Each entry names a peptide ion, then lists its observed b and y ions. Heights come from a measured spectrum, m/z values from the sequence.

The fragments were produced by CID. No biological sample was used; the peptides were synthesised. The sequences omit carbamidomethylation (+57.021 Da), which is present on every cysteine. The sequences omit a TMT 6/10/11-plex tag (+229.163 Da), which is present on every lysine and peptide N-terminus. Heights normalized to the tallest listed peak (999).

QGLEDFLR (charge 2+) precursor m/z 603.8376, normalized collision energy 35
175.119 60 y1+
288.203 20 y2+
358.229 100 b1+
415.250 40 b2+
435.271 899 y3+
528.334 70 b3+
550.298 140 y4+
657.377 140 b4+
679.341 30 y5+
772.404 999 b5+
792.425 30 y6+
849.446 170 y7+
919.472 230 b6+
1032.556 220 b7+

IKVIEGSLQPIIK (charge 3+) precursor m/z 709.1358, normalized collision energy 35
245.184 6 y2++
301.726 11 y3++
343.254 28 b1+
350.252 113 y4++
376.276 231 y1+
400.294 85 b3++
456.836 147 b4++
489.360 248 y2+
521.357 288 b5++
542.850 11 y8++
549.868 102 b6++
593.384 564 b7++
602.444 102 y3+
607.371 11 y9++
649.926 525 b8++
663.913 17 y10++
699.497 999 y4+
700.512 429 b2+
713.955 175 b9++
762.482 51 b10++
799.581 28 b3+
819.024 141 b11++
827.555 107 y5+
892.076 28 y12++
912.665 45 b4+
940.639 45 y6+
1027.671 11 y7+
1041.707 45 b5+
1084.693 56 y8+
1098.729 17 b6+
1185.761 45 b7+
1213.735 28 y9+
1298.845 56 b8+
1326.819 6 y10+
1425.888 11 y11+
1426.903 73 b9+

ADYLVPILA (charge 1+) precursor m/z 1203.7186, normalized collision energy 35
579.298 390 b3+
692.382 999 b4+
791.450 500 b5+
888.503 80 b6+
1001.587 420 b7+
1114.671 559 b8+

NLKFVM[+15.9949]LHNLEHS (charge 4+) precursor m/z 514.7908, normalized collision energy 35
243.109 29 y2+
344.213 14 b1+
407.781 143 b3++
414.869 29 y10+++
425.214 14 y7++
457.297 86 b2+
481.315 300 b4++
485.235 57 y4+
486.628 357 b8+++
498.732 999 y8++
524.643 171 b9+++
530.850 86 b5++
548.266 29 y9++
562.337 57 b10+++
571.650 29 y12+++
599.278 143 y5+
604.367 128 b6++
605.352 442 b11+++
651.038 200 b12+++
660.909 200 b7++
729.439 29 b8++
736.337 43 y6+
907.524 29 b11++

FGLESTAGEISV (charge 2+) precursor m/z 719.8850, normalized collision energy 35
318.202 154 y3+
377.239 38 b1+
504.266 77 y5+
547.344 77 b3+
575.304 115 y6+
676.351 307 y7+
763.383 154 y8+
864.466 192 b6+
935.504 384 b7+
992.525 77 b8+
1062.531 77 y11+
1121.568 999 b9+
1234.652 384 b10+

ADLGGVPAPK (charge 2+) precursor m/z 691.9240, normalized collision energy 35
301.207 50 b1+
376.276 50 y1+
416.234 380 b2+
473.328 819 y2+
529.318 110 b3+
544.366 40 y3+
586.340 90 b4+
641.418 999 y4+
643.361 390 b5+
740.487 50 y5+
742.430 939 b6+
797.508 60 y6+
839.482 40 b7+
854.530 160 y7+
910.520 290 b8+
967.614 230 y8+
1082.641 40 y9+

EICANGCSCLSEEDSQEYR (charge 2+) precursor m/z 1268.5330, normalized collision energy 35
359.213 40 b1+
467.225 20 y3+
472.297 120 b2+
595.283 40 y4+
632.328 130 b3+
682.315 999 y5+
703.365 80 b4+
708.291 10 y11++
797.342 170 y6+
817.408 210 b5+
831.822 20 y13++
874.429 90 b6+
917.354 10 y15++
926.385 190 y7+
952.873 20 y16++
1034.460 100 b7+
1055.428 90 y8+
1089.430 10 y18++
1121.492 120 b8+
1142.460 270 y9+
1255.544 20 y10+
1281.522 70 b9+
1394.606 160 b10+
1415.574 60 y11+
1481.638 80 b11+
1502.606 140 y12+
1610.681 150 b12+
1662.637 70 y13+
1719.658 160 y14+
1739.724 100 b13+
1833.701 100 y15+
1854.751 490 b14+
1904.739 90 y16+
1941.783 30 b15+

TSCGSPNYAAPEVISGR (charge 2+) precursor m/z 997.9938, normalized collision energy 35
319.172 70 y3+
331.218 70 b1+
414.732 30 y8++
418.250 80 b2+
432.257 100 y4+
531.325 330 y5+
531.783 60 y10++
578.281 130 b3+
635.302 200 b4+
660.367 30 y6+
680.846 120 y13++
722.334 609 b5+
757.420 939 y7+
819.387 20 b6+
828.457 440 y8+
832.888 10 y16++
899.495 320 y9+
933.430 270 b7+
1062.558 200 y10+
1096.493 360 b8+
1167.530 589 b9+
1176.601 80 y11+
1238.567 999 b10+
1273.654 929 y12+
1360.686 150 y13+
1417.707 250 y14+
1464.663 200 b12+
1563.731 110 b13+
1577.738 150 y15+
1664.770 210 y16+
1676.815 80 b14+
1763.847 20 b15+
1820.869 50 b16+

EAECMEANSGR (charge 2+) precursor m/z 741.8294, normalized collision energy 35
232.140 33 y2+
319.172 33 y3+
359.213 428 b1+
382.671 11 y7++
430.250 252 b2+
433.215 110 y4+
504.252 724 y5+
527.208 11 y9++
559.292 582 b3+
633.295 121 y6+
719.323 527 b4+
764.336 143 y7+
850.364 318 b5+
924.366 582 y8+
979.406 999 b6+
1050.443 340 b7+
1053.409 274 y9+
1124.446 615 y10+
1164.486 220 b8+
1251.518 66 b9+
1308.540 165 b10+